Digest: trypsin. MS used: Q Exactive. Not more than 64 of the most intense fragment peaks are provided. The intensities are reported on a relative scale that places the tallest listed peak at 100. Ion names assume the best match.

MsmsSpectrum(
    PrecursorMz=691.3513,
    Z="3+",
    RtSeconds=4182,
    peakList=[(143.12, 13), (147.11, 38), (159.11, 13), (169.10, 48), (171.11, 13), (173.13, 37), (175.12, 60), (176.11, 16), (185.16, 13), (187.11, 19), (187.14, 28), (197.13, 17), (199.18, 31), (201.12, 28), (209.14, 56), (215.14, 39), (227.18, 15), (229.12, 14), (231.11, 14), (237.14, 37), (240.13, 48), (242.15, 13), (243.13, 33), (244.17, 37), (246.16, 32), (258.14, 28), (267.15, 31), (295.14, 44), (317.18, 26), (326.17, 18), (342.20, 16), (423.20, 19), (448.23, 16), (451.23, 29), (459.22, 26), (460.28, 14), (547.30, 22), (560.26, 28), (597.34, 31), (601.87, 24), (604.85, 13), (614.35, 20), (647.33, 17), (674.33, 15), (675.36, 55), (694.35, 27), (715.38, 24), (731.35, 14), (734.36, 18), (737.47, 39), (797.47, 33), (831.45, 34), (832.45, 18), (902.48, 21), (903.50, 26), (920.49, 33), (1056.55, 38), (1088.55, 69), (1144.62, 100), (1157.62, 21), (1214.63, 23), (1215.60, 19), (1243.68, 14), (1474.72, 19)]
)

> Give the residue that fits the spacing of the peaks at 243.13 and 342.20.
The difference is 99.07, which corresponds to valine (V), residue mass 99.07.

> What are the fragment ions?
175.12 y1
448.23 y3
547.30 y4
675.36 y5
831.45 y7
902.48 y8
1088.55 y10
243.13 b2
342.20 b3
215.14 a2

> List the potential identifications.
ELVVSNNDIGEAGVQVLC[+57.0215]R (confidence 99%)

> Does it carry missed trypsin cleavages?
None were missed.

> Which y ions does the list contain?
y1, y3, y4, y5, y7, y8 and y10.